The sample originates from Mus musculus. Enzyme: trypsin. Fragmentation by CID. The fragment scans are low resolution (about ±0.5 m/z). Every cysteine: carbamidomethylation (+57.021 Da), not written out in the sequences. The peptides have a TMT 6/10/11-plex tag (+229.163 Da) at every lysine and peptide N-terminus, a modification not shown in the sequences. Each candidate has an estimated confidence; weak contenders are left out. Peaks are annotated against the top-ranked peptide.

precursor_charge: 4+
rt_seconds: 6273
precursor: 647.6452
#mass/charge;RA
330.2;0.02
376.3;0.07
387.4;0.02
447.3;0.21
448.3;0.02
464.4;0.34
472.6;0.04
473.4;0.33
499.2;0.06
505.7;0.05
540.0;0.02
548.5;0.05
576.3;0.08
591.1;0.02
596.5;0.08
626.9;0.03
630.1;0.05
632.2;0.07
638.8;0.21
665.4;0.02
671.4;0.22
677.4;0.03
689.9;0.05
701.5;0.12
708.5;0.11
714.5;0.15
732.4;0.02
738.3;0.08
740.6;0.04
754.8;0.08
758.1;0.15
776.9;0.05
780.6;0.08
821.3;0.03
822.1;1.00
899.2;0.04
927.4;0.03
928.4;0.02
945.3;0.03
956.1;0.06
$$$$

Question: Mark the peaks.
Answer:
376.3 → y1 +K
447.3 → y2 +A
576.3 → y3 +E
677.4 → y4 +T
473.4 → y7^2 +PGN
540.0 → b8^2
596.5 → b9^2 +L
701.5 → b11^2 +PL
758.1 → b12^2 +L
822.1 → b13^2 +Q
899.2 → b15^2 +PG
956.1 → b16^2 +N
448.3 → y2 13C

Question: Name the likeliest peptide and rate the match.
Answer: VVSLLLSHLPLLQPGNTEAK
Match confidence: secure, 99%
Could also be: none close

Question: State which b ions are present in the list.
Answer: b8, b9, b11, b12, b13, b15 and b16.

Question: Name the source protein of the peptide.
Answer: Protein Smaug homolog 2 (Samd4b, Q80XS6), residues 79 to 98.

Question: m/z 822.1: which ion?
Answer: m/z 822.1 corresponds to b13^2, i.e. the first 13 residues (VVSLLLSHLPLLQ), charge 2+.

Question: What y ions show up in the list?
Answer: y1, y2, y3, y4 and y7.